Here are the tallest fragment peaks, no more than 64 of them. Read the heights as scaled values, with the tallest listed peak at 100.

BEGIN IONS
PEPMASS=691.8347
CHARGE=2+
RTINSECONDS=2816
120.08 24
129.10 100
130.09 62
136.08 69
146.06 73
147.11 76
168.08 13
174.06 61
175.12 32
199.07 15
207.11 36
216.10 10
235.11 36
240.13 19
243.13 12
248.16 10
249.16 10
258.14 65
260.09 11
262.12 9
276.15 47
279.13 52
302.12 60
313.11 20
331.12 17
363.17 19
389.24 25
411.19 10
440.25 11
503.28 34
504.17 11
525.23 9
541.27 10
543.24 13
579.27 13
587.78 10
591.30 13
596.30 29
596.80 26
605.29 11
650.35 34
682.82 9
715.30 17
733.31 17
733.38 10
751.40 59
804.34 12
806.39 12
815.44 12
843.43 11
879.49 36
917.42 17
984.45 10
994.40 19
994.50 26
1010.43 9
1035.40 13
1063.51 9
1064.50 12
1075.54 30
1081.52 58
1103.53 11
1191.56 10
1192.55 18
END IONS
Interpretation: [Carbamyl]-MQSNKTFNLEK - 90%
Modifications: carbamylation on the N-terminus
Calculated monoisotopic mass: 1381.6660 Da
Intensity explained: 38%
From protein: Non-POU domain-containing octamer-binding protein (NONO, Q15233)
Species: Homo sapiens
Precursor neutral mass: 1381.655 Da
Assigned peaks: 120.08 [imm F], 129.10 [y1-H2O], 130.09 [y1-NH3], 147.11 [y1], 258.14 [y2-H2O], 276.15 [y2], 363.17 [int TFN], 389.24 [y3], 440.25 [y7++], 503.28 [y4], 596.30 [y10-NH3++], 650.35 [y5], 751.40 [y6], 879.49 [y7]

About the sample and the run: Organism of origin: Homo sapiens. Cleavage enzyme: trypsin. Fragmented using HCD.